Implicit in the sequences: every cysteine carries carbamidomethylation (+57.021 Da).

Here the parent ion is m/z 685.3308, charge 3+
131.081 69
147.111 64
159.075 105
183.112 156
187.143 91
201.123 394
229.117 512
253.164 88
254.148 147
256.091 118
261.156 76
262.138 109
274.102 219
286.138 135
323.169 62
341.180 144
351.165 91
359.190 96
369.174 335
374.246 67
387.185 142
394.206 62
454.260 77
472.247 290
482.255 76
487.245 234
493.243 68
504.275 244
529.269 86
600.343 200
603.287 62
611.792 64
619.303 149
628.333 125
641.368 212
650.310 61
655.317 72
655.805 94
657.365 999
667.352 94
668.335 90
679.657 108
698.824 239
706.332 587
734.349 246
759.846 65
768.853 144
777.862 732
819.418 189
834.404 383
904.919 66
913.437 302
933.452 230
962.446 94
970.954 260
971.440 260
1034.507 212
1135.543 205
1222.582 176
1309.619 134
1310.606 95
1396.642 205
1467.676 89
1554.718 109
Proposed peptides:
* LDGTLSASSSTTNLSDGGKDK (prob. 0.90)
Chemical formula: C82H140N24O37 | Theoretical neutral mass: 2052.9811 Da | Precursor error: -5.1 ppm | Share of listed intensity explained: 68% | Taxon: Caenorhabditis elegans | Neutral mass: 2052.971 Da
Fragment annotation:
- 131.081: int GT-CO
- 147.111: y1
- 159.075: int GT
- 201.123: a2
- 229.117: b2
- 256.091: int DGT-H2O
- 262.138: y2
- 274.102: int DGT
- 286.138: b3
- 359.190: a4
- 369.174: b4-H2O
- 387.185: b4
- 482.255: b5-H2O
- 487.245: y5-NH3
- 504.275: y5
- 603.287: y12-NH3++
- 611.792: y12++
- 619.303: y6
- 655.317: y13++
- 679.657: parent-NH3+++
- 698.824: y14++
- 706.332: y7
- 734.349: y15++
- 768.853: y16-H2O++
- 777.862: y16++
- 819.418: y8
- 834.404: y17++
- 904.919: y19-NH3++
- 913.437: y19++
- 933.452: y9
- 962.446: y20-NH3++
- 970.954: y20++
- 1034.507: y10
- 1135.543: y11
- 1222.582: y12
- 1309.619: y13
- 1396.642: y14
- 1467.676: y15
- 1554.718: y16

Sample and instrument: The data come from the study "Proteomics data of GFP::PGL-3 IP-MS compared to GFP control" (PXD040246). The sample derives from Caenorhabditis elegans. The sample: material: embryos; treatment: heat stress (26 °C); extract: GFP-Trap immunoprecipitation. Digested with trypsin. Mass spectrometer: Orbitrap Exploris 480. Fragmentation method: HCD.